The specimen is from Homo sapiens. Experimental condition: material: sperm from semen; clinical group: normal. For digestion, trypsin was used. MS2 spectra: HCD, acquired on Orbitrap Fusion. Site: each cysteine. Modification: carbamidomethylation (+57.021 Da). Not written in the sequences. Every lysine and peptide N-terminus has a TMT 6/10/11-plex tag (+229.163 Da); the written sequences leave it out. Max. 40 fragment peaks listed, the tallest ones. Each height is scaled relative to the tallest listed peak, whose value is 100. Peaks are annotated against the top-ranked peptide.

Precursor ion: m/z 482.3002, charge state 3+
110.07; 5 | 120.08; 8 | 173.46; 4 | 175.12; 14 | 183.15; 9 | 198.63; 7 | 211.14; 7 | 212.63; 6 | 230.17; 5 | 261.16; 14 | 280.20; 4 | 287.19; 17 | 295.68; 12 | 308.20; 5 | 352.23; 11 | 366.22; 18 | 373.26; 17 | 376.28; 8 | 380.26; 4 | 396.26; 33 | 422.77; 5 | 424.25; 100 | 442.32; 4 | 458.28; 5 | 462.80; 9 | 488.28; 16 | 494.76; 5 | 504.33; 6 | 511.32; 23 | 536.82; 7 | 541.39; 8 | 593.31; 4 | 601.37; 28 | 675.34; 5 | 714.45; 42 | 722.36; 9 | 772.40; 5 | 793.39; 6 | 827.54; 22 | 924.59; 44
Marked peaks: [(175.12, "y1 +R"), (373.26, "y3 +VV"), (488.28, "y4 +D"), (601.37, "y5 +L"), (714.45, "y6 +L"), (827.54, "y7 +L"), (924.59, "y8 +P"), (462.80, "y8(2+)"), (511.32, "y9(2+) +P"), (287.19, "b1 +G"), (424.25, "b2 +H"), (212.63, "b2(2+)"), (261.16, "b3(2+) +P"), (366.22, "b5(2+) +PL"), (422.77, "b6(2+) +L"), (536.82, "b8(2+) +LD"), (396.26, "a2"), (183.15, "internal PL-28"), (211.14, "internal PL"), (308.20, "internal PPL"), (110.07, "imm H"), (230.17, "cleaved tag")]
Sequence: GHPPLLLDVVR
Conf.: near certain
Formula: C64[13C]4H114N17[15N]O16
Monoisotopic mass: 1443.8765 Da
Bonds covered: 9 of 10
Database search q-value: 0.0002
Source protein: Peroxisomal membrane protein 11B (PEX11B, O96011)